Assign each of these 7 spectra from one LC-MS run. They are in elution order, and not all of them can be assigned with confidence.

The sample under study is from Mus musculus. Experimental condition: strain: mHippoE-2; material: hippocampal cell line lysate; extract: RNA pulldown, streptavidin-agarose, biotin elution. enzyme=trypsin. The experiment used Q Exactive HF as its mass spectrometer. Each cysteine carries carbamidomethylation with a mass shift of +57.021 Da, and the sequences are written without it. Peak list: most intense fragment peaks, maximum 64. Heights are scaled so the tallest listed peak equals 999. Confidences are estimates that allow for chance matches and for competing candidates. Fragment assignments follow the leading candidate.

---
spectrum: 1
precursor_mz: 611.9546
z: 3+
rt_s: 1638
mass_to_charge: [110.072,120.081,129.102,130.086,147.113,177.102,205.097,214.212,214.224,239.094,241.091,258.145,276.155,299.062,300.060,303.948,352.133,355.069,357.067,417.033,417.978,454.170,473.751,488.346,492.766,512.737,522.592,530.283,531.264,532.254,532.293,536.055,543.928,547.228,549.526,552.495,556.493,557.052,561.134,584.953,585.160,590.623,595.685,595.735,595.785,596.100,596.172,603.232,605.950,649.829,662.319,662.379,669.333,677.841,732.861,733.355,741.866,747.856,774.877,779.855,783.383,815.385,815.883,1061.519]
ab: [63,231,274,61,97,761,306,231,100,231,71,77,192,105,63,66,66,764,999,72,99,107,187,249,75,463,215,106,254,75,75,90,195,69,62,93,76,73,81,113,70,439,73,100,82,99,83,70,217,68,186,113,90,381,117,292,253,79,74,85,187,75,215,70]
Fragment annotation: a2 = 177.102, precursor-CH4SO(3+) = 590.623, y11(2+) = 677.841, b2 = 205.097, y12-NH3(2+) = 733.355, y1-H2O = 129.102, y8(2+) = 531.264, y12(2+) = 741.866, imm F = 120.081, precursor-H2O(3+) = 605.950, y13(3+) = 543.928, y2 = 276.155, y13-CH4SO(2+) = 783.383, y7(2+) = 473.751, y12-H2O(2+) = 732.861, y1 = 147.113, b13(2+) = 779.855, y2-H2O = 258.145, y13(2+) = 815.385, y8 = 1061.519, b3 = 352.133, imm H = 110.072, y1-NH3 = 130.086
Plausible peptides:
- GFM[Oxidation]QGHVN[Deamidated]RQEKEEK - 0.95
Intensity explained: 44% | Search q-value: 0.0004 | Taxon: Mus musculus

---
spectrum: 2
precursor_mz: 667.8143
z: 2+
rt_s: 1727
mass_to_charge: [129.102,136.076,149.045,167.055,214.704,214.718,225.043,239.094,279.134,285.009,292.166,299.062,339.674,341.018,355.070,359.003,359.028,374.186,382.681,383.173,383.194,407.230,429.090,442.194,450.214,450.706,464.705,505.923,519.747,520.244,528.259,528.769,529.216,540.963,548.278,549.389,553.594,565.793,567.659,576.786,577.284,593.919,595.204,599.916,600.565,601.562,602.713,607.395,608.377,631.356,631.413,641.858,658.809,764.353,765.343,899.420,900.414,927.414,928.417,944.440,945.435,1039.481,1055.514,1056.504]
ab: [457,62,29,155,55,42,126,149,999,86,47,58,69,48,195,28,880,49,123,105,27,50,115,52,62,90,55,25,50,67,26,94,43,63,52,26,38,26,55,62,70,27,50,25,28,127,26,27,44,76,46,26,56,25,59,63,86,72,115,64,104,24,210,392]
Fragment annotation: y2 = 279.134, b9 = 1056.504, b8 = 928.417, b7(2+) = 383.173, a8 = 900.414, y7 = 927.414, b10(2+) = 577.284, b9-NH3(2+) = 520.244, imm Y = 136.076, b7 = 765.343, precursor-H2O(2+) = 658.809, b8(2+) = 464.705, b9-H2O(2+) = 519.747, y3 = 407.230, b9-NH3 = 1039.481
Plausible peptides:
- RGGHQN[Deamidated]NYKPY - 0.35
- RGGHQNN[Deamidated]YKPY - 0.30
- RGGHQ[Deamidated]NNYKPY - 0.30
Taxon: Mus musculus

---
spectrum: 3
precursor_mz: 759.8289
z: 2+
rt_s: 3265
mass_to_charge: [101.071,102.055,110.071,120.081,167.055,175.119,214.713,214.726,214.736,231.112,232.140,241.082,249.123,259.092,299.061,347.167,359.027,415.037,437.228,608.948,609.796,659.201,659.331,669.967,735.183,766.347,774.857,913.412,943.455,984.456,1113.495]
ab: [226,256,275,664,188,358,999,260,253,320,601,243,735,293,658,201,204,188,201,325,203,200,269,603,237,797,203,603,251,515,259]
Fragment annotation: y6 = 766.347, a2 = 249.123, imm F = 120.081, y7 = 913.412, y2 = 232.140, y8 = 984.456, y1 = 175.119, internal EE = 259.092, y9 = 1113.495, a1 = 102.055, internal EE-H2O = 241.082, imm Q = 101.071, y3 = 347.167
Plausible peptides:
- EFEEAFYQQN[Deamidated]GR - 0.90
- EEFEAFYQQN[Deamidated]GR - 0.05
Intensity explained: 50% | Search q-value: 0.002 | Taxon: Mus musculus

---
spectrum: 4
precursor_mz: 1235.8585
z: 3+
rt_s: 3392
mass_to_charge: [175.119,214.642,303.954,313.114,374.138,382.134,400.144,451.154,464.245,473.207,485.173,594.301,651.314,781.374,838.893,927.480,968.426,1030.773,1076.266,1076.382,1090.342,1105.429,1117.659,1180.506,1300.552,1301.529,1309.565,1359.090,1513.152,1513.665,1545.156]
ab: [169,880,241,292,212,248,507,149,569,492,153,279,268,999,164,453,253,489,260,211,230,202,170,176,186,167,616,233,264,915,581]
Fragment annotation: y14(2+) = 781.374, y24(2+) = 1309.565, y8(2+) = 464.245, b5-NH3 = 400.144, y8 = 927.480, b4-NH3 = 313.114, y5 = 594.301, y12(2+) = 651.314, y18(2+) = 968.426, y25(2+) = 1359.090, y24-H2O(2+) = 1300.552, y22(2+) = 1180.506, y1 = 175.119, y15(2+) = 838.893
Plausible peptides:
- QGSGSSQPMEVQ[Deamidated]EGYGFGSDDPYSSAEPHVSGM[Oxidation]KR - 0.85
- another sequence or form - 0.15
Intensity explained: 47% | Taxon: Mus musculus

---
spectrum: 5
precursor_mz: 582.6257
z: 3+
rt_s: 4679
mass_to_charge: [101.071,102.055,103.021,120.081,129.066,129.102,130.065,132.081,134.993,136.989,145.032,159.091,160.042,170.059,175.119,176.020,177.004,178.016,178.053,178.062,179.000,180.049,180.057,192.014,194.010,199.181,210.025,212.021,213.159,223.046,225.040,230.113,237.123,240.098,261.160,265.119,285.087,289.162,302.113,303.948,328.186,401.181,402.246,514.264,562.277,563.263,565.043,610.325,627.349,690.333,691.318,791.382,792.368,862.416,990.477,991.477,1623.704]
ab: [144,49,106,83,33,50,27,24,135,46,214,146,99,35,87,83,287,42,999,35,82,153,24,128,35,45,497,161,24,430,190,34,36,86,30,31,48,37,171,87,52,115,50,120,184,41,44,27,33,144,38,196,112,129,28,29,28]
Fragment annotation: y6 = 791.382, y4 = 562.277, b2 = 302.113, imm W = 159.091, y5 = 690.333, imm Q = 101.071, y7 = 862.416, b4 = 514.264, b3 = 401.181, y1 = 175.119, internal DVL = 328.186, y3 = 402.246, y2 = 289.162, b5 = 627.349, y8 13C = 991.477, y8 = 990.477
Plausible peptides:
- WDVLIQ[Deamidated]QATQCLNR - 0.35
- WDVLIQQ[Deamidated]ATQCLNR - 0.05
- another sequence or form - 0.60

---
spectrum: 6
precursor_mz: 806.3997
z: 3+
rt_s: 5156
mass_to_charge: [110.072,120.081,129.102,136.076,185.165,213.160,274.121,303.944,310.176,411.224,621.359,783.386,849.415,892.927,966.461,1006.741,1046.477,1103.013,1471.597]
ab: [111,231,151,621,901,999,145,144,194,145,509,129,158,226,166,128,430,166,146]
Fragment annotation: b2 = 213.160, a2 = 185.165, imm Y = 136.076, y5 = 621.359, y17(2+) = 1046.477, imm F = 120.081, y15(2+) = 892.927, y2 = 310.176, y18(2+) = 1103.013, y16(2+) = 966.461, y14(2+) = 849.415, y1-H2O = 129.102, y3 = 411.224, internal LC = 274.121, y13-NH3(2+) = 783.386, imm H = 110.072
Plausible peptides:
- VLLCFSN[Deamidated]GNHYDIVYPITYK - 0.65
- VLLCFSNGN[Deamidated]HYDIVYPITYK - 0.15
- another sequence or form - 0.20

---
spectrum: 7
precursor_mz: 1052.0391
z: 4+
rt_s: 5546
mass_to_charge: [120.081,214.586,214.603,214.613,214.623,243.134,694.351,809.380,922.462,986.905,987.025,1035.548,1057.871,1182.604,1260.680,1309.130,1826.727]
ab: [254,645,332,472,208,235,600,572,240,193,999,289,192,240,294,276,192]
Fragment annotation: y5 = 694.351, y6 = 809.380, y8 = 1035.548, y23(2+) = 1309.130, imm F = 120.081, y9 = 1182.604, y7 = 922.462, b2 = 243.134
Plausible peptides:
- ELVNLINNHQVTVISGETGCGKTTQVTQFILDNYIER via the M+1 peak - 0.50
- another sequence or form - 0.50